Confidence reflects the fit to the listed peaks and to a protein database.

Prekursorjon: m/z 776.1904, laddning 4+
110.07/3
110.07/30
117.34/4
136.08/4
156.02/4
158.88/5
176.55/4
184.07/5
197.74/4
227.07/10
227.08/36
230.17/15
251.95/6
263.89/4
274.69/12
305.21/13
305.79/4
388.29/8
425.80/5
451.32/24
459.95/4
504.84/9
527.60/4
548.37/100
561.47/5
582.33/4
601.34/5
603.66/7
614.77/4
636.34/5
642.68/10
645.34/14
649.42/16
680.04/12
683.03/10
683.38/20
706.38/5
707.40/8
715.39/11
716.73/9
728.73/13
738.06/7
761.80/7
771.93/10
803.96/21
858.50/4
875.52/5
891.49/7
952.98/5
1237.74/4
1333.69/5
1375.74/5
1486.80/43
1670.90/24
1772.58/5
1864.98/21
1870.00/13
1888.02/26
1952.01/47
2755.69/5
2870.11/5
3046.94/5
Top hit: [TMTpro]-LK[TMTpro]GEM[Oxidation]MDLQHGSLFLQTPK[TMTpro] (prob. 0.50); [TMTpro]-LK[TMTpro]GEMM[Oxidation]DLQHGSLFLQTPK[TMTpro] (prob. 0.50)
Taxon: Rattus norvegicus
Neutral mass: 3100.732 Da
Assigned peaks (first sequence):
  110.07 imm. H
  274.69 y2++
  305.21 tag ion
  425.80 b2++
  451.32 y1
  548.37 y2
  649.42 y3
  706.38 b7-H2O++
  715.39 b7++
  738.06 b14+++
  771.93 b8++
  1237.74 y8
  1670.90 b9
  1864.98 b11
  1888.02 b12-CH4SO
  1952.01 b12

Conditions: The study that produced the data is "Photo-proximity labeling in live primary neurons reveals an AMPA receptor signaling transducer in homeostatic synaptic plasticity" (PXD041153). The material is from Rattus norvegicus. Sample conditions: material: primary neurons. Cleavage enzyme: trypsin. Run on Orbitrap Exploris 480. Peaks come from MaxQuant's processed lists, in which most multiply charged fragments are given as 1+.